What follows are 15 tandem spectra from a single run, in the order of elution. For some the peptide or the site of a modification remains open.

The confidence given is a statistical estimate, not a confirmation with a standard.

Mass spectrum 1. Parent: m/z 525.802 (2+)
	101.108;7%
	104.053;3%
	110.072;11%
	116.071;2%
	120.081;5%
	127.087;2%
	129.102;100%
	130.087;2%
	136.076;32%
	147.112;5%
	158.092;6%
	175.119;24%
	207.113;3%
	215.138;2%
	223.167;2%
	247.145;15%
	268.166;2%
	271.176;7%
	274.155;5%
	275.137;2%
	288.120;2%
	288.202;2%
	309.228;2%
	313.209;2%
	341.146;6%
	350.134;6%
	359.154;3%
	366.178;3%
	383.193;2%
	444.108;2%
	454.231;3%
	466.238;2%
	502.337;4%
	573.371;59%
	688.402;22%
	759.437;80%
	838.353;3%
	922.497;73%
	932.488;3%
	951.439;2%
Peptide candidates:
1) KYAN[Deamidated]ATLLR (prob. 99%)
Monoisotopic mass: 1049.5869 Da; Matched intensity: 65%
Peaks accounted for: {"175.119": "y1", "288.202": "y2", "502.337": "y4", "573.371": "y5", "688.402": "y6", "759.437": "y7", "922.497": "y8", "275.137": "b5²⁺", "158.092": "y1-NH3", "271.176": "y2-NH3", "274.155": "b2-H2O", "101.108": "a1", "215.138": "internal TL", "288.120": "internal N[Deamidated]AT", "350.134": "internal YAN[Deamidated]", "359.154": "internal AN[Deamidated]AT", "136.076": "imm(Y)"}

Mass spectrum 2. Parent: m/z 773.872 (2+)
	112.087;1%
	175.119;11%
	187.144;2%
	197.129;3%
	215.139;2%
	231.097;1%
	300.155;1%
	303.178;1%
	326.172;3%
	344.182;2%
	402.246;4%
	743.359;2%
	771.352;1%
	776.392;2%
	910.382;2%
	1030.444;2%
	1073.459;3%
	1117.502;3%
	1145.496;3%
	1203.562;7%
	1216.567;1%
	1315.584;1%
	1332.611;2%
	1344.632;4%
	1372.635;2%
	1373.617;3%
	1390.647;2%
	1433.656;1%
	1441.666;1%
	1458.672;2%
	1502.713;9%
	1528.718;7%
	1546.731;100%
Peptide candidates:
1) ITEIYEGTSEVQR and a sodium ion in place of a proton (+21.982 Da), position not fixed by the fragments (prob. 90%)
Peaks accounted for: {"175.119": "y1", "303.178": "y2", "402.246": "y3", "776.392": "y7", "1203.562": "y10", "1332.611": "y11", "1433.656": "y12", "215.139": "b2", "344.182": "b3", "771.352": "b6", "1145.496": "b10", "1372.635": "b12", "910.382": "y8-NH3", "1073.459": "y9-NH3", "1315.584": "y11-NH3", "197.129": "b2-H2O", "326.172": "b3-H2O", "187.144": "a2", "743.359": "a6", "1117.502": "a10", "1344.632": "a12", "1546.731": "precursor", "112.087": "imm(R-NH3)"}

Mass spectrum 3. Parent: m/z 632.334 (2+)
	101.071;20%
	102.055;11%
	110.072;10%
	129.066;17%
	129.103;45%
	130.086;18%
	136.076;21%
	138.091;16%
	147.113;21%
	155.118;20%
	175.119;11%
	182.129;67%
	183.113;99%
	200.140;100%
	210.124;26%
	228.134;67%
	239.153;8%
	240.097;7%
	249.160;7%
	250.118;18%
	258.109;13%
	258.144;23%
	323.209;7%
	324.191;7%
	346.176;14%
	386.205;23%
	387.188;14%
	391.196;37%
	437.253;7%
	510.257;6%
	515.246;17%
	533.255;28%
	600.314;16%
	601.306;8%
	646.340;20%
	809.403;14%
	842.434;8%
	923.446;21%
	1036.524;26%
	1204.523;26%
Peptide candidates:
1) QVLNYLEQQ[Deamidated]K (prob. 80%)
2) QVLNYLEQ[Deamidated]QK (prob. 20%)
Peaks accounted for, taking the likeliest candidate: {"147.113": "y1", "533.255": "y4", "646.340": "y5", "809.403": "y6", "923.446": "y7", "1036.524": "y8", "228.134": "b2", "129.103": "y1-H2O", "130.086": "y1-NH3", "258.144": "y2-H2O", "386.205": "y3-H2O", "387.188": "y3-NH3", "515.246": "y4-H2O", "510.257": "y8-NH3²⁺", "210.124": "b2-H2O", "323.209": "b3-H2O", "324.191": "b3-NH3", "437.253": "b4-H2O", "600.314": "b5-H2O", "842.434": "b7-H2O", "101.071": "a1", "200.140": "a2", "240.097": "internal EQ-H2O", "258.109": "internal EQ", "391.196": "internal LNY", "102.055": "imm(E)", "136.076": "imm(Y)"}

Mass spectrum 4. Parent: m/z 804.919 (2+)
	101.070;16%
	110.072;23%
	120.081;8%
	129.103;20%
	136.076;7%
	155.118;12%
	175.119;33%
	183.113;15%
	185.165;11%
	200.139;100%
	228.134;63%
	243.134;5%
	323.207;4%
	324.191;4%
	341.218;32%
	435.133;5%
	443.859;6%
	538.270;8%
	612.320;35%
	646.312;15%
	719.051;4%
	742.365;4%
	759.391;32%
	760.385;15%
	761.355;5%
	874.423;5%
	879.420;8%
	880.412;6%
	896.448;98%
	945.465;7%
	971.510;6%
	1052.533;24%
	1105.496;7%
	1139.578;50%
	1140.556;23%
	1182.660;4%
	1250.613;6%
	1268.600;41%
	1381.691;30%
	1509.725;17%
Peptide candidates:
1) NLLESGVHFGH[Oxidation]QVR (prob. 70%)
Peaks accounted for: {"175.119": "y1", "612.320": "y5", "759.391": "y6", "896.448": "y7", "1052.533": "y9", "1139.578": "y10", "1268.600": "y11", "1381.691": "y12", "228.134": "b2", "341.218": "b3", "538.270": "y4-NH3", "742.365": "y6-NH3", "879.420": "y7-NH3", "1250.613": "y11-H2O", "323.207": "b3-H2O", "324.191": "b3-NH3", "200.139": "a2", "243.134": "internal LE", "101.070": "imm(Q)", "110.072": "imm(H)", "120.081": "imm(F)"}

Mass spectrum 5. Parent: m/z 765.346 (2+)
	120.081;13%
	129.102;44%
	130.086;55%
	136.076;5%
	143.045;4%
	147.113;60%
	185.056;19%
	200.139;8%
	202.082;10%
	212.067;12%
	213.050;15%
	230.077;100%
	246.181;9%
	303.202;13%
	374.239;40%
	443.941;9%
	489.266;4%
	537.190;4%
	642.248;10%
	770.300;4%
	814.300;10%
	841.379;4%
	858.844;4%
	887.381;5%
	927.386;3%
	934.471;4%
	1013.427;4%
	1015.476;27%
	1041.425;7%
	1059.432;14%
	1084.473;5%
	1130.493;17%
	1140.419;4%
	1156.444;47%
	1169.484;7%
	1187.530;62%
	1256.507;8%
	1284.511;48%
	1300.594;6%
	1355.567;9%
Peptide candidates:
1) DNIGDSGVNFDAGVK plus a sodium ion in place of a proton (+21.982 Da), site not determined (prob. 90%)
Peaks accounted for: {"147.113": "y1", "246.181": "y2", "303.202": "y3", "374.239": "y4", "489.266": "y5", "1187.530": "y12", "230.077": "b2", "537.190": "b5", "1041.425": "b10", "1156.444": "b11", "1284.511": "b13", "129.102": "y1-H2O", "130.086": "y1-NH3", "212.067": "b2-H2O", "213.050": "b2-NH3", "202.082": "a2", "1013.427": "a10", "1256.507": "a13", "120.081": "imm(F)"}

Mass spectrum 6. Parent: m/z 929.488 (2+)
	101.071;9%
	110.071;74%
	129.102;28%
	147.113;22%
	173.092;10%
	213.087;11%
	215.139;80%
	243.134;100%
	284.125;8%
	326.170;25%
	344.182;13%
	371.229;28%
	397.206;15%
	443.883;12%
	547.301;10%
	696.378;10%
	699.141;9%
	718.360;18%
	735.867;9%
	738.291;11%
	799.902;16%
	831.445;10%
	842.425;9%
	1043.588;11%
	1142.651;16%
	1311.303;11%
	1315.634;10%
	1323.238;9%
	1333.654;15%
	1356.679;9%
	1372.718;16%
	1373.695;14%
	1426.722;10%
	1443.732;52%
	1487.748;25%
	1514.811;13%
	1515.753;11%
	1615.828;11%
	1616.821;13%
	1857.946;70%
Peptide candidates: no confident match

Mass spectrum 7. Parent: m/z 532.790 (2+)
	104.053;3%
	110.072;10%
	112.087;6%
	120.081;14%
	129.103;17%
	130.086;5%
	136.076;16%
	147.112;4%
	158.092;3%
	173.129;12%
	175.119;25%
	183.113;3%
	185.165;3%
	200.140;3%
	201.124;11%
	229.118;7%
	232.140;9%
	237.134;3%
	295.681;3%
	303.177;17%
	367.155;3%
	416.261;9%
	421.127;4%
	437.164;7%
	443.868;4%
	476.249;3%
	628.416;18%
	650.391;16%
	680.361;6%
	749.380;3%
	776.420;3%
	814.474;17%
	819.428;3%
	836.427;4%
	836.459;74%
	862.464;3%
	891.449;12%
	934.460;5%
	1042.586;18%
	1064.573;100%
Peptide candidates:
1) LDADLVIAGR with a sodium ion in place of a proton (+21.982 Da) (unlocalised) (prob. 90%)
Peaks accounted for: {"175.119": "y1", "232.140": "y2", "303.177": "y3", "416.261": "y4", "628.416": "y6", "836.459": "y8", "476.249": "y9²⁺", "229.118": "b2", "437.164": "b4", "158.092": "y1-NH3", "819.428": "y8-NH3", "934.460": "y9-NH3", "201.124": "a2", "1064.573": "precursor", "112.087": "imm(R-NH3)"}

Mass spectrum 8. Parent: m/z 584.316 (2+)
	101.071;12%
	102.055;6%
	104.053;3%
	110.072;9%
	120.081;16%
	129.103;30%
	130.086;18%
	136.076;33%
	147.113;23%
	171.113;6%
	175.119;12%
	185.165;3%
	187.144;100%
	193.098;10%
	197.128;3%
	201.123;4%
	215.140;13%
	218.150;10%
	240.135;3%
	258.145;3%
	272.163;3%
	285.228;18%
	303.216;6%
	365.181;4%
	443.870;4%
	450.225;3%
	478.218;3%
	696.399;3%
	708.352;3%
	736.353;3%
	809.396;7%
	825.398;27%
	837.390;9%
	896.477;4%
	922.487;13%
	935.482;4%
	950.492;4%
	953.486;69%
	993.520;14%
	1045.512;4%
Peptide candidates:
1) TLGAEIETLAK + a sodium ion in place of a proton (+21.982 Da) (site open) (prob. 90%)
Peaks accounted for: {"147.113": "y1", "218.150": "y2", "696.399": "y6", "896.477": "y8", "953.486": "y9", "215.140": "b2", "272.163": "b3", "736.353": "b7", "837.390": "b8", "950.492": "b9", "129.103": "y1-H2O", "130.086": "y1-NH3", "201.123": "y2-NH3", "935.482": "y9-H2O", "197.128": "b2-H2O", "187.144": "a2", "708.352": "a7", "922.487": "a9", "171.113": "internal LG", "102.055": "imm(E)"}

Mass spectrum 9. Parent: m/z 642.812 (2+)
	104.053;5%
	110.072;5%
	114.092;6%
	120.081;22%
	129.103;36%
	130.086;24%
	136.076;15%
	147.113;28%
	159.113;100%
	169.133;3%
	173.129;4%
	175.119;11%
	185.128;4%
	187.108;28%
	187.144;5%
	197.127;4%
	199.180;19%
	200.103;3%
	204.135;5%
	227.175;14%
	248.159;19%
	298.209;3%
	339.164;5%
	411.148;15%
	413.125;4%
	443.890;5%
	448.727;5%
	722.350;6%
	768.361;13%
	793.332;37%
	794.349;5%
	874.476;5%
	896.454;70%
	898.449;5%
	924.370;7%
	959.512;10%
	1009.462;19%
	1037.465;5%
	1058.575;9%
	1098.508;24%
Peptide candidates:
1) SVSDPVADMLTK, carrying a sodium ion in place of a proton (+21.982 Da) at an undetermined site (prob. 90%)
Peaks accounted for: {"147.113": "y1", "248.159": "y2", "874.476": "y8", "1098.508": "y10", "187.108": "b2", "411.148": "b4", "793.332": "b8", "924.370": "b9", "1037.465": "b10", "129.103": "y1-H2O", "130.086": "y1-NH3", "159.113": "a2", "1009.462": "a10", "169.133": "internal PV-CO", "197.127": "internal PV", "104.053": "imm(M)"}

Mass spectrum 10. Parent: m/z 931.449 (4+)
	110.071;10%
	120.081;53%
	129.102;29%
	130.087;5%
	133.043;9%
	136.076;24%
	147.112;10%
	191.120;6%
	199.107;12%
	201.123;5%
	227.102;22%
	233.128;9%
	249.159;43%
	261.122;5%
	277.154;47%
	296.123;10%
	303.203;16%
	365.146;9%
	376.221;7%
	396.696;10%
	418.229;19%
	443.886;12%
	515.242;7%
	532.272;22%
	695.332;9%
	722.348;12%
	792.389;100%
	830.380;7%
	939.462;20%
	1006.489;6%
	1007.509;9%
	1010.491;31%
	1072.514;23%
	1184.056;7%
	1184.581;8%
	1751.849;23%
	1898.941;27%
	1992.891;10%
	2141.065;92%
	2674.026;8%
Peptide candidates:
1) YIVTDKFTTPFTEHAFLEPEC[Carbamidomethyl]SVAFPYNN[Deamidated]GVK (prob. 90%)
Monoisotopic mass: 3721.7651 Da; Matched intensity: 84%
Peaks accounted for: {"147.112": "y1", "303.203": "y3", "418.229": "y4", "532.272": "y5", "695.332": "y6", "792.389": "y7", "396.696": "y7²⁺", "939.462": "y8", "1010.491": "y9", "277.154": "b2", "376.221": "b3", "1751.849": "b15", "1898.941": "b16", "2141.065": "b18", "129.102": "y1-H2O", "130.087": "y1-NH3", "515.242": "y5-NH3", "249.159": "a2", "199.107": "internal TP", "201.123": "internal VT", "227.102": "internal EP", "233.128": "internal PY-CO", "261.122": "internal PY", "110.071": "imm(H)", "120.081": "imm(F)", "133.043": "imm(C(cam))", "136.076": "imm(Y)"}

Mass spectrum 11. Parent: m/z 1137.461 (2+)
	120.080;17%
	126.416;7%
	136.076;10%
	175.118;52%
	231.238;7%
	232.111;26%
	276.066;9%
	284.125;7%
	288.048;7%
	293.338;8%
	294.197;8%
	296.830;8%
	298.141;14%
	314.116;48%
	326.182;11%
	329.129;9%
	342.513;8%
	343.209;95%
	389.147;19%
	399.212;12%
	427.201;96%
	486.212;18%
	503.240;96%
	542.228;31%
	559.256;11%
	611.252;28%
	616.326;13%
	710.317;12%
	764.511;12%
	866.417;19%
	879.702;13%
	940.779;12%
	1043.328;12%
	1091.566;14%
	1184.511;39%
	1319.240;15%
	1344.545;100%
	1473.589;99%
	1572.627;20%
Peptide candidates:
1) C[Pyro-carbamidomethyl]GLLDC[Carbamidomethyl]VEC[Carbamidomethyl]GTC[Carbamidomethyl]SYIC[Carbamidomethyl]PAR (prob. 70%)
Peaks accounted for: {"175.118": "y1", "343.209": "y3", "503.240": "y4", "616.326": "y5", "866.417": "y7", "1184.511": "y10", "1344.545": "y11", "1473.589": "y12", "314.116": "b3", "427.201": "b4", "542.228": "b5", "326.182": "y3-NH3", "486.212": "y4-NH3", "276.066": "internal DC[Carbamidomethyl]", "329.129": "internal C[Carbamidomethyl]PA", "389.147": "internal LDC[Carbamidomethyl]", "136.076": "imm(Y)"}

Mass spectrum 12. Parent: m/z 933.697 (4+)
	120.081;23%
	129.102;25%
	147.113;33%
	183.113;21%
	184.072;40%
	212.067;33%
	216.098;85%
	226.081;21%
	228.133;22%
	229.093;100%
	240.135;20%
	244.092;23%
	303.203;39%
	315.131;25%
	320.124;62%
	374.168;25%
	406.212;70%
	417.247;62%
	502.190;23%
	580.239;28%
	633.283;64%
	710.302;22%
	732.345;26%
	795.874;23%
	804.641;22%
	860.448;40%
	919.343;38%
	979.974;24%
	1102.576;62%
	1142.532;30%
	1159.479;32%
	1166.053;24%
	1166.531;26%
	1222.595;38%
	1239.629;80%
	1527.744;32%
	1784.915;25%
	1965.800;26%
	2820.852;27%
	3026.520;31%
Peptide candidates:
1) NNTNTMNEVGTILSTNAEETASSIHQ[Deamidated]ISENINGVK (prob. 60%)
Peaks accounted for: {"147.113": "y1", "303.203": "y3", "417.247": "y4", "860.448": "y8", "1102.576": "y10", "1239.629": "y11", "229.093": "b2", "129.102": "y1-H2O", "212.067": "b2-NH3", "1159.479": "b11-NH3", "315.131": "internal NAE", "374.168": "internal STNA"}

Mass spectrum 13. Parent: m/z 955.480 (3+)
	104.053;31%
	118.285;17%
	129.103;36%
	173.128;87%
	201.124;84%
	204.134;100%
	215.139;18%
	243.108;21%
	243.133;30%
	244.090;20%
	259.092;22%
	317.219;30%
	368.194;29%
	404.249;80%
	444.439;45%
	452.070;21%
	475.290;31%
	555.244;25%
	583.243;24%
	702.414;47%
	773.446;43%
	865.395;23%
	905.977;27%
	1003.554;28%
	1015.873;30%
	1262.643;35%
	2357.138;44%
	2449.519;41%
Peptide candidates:
1) SIEN[Deamidated]QAASVIQSSSSIEEMVANIASIGK (prob. 60%)
2) SIENQAASVIQ[Deamidated]SSSSIEEMVANIASIGK (prob. 15%)
3) SIENQ[Deamidated]AASVIQSSSSIEEMVANIASIGK (prob. 10%)
Peaks accounted for, taking the likeliest candidate: {"204.134": "y2", "317.219": "y3", "404.249": "y4", "475.290": "y5", "702.414": "y7", "773.446": "y8", "1003.554": "y10", "201.124": "b2", "129.103": "y1-H2O", "555.244": "b5-H2O", "173.128": "a2", "215.139": "internal IE-CO", "243.133": "internal IE", "244.090": "internal N[Deamidated]Q", "259.092": "internal EE", "104.053": "imm(M)"}

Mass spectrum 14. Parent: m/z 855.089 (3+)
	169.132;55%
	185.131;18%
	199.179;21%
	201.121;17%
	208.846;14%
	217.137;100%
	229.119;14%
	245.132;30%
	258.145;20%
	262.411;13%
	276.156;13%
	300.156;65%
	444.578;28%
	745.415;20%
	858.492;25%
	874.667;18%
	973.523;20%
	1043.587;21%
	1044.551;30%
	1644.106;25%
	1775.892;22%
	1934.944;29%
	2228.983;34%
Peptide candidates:
1) IMAADSNDSTTDAILADIIQN[Deamidated]LEK (prob. 75%)
2) IMAADSNDSTTDAILADIIQ[Deamidated]NLEK (prob. 15%)
Peaks accounted for, taking the likeliest candidate: {"276.156": "y2", "745.415": "y6", "858.492": "y7", "973.523": "y8", "1044.551": "y9", "245.132": "b2", "258.145": "y2-H2O", "217.137": "a2", "300.156": "internal DAI"}

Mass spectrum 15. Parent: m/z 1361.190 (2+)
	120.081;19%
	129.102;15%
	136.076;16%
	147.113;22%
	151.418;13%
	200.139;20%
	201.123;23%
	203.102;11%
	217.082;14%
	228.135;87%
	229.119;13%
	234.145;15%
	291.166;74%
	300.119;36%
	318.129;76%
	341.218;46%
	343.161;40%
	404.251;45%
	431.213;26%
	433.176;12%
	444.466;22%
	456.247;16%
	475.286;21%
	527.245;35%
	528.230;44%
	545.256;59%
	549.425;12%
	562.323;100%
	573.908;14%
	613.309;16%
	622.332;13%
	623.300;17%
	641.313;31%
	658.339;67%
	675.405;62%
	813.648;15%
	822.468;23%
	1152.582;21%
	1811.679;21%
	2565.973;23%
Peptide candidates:
1) TTDLNIIYVTAESFSNEFISALGSK with an M+1 precursor (prob. 99%)
Monoisotopic mass: 2719.3592 Da; Matched intensity: 86%
Peaks accounted for: {"147.113": "y1", "234.145": "y2", "291.166": "y3", "404.251": "y4", "475.286": "y5", "562.323": "y6", "675.405": "y7", "822.468": "y8", "1152.582": "y11", "203.102": "b2", "318.129": "b3", "431.213": "b4", "545.256": "b5", "658.339": "b6", "129.102": "y1-H2O", "300.119": "b3-H2O", "527.245": "b5-H2O", "528.230": "b5-NH3", "641.313": "b6-NH3", "200.139": "internal LN-CO", "201.123": "internal VT", "217.082": "internal TD", "228.135": "internal LN", "229.119": "internal DL", "341.218": "internal LNI", "343.161": "internal DLN", "456.247": "internal DLNI", "120.081": "imm(F)", "136.076": "imm(Y)"}

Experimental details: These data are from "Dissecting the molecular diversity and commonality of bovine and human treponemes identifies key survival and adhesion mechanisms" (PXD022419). Sample details: material: cell pellet. Enzyme used for proteolysis: trypsin. Instrument | Q Exactive.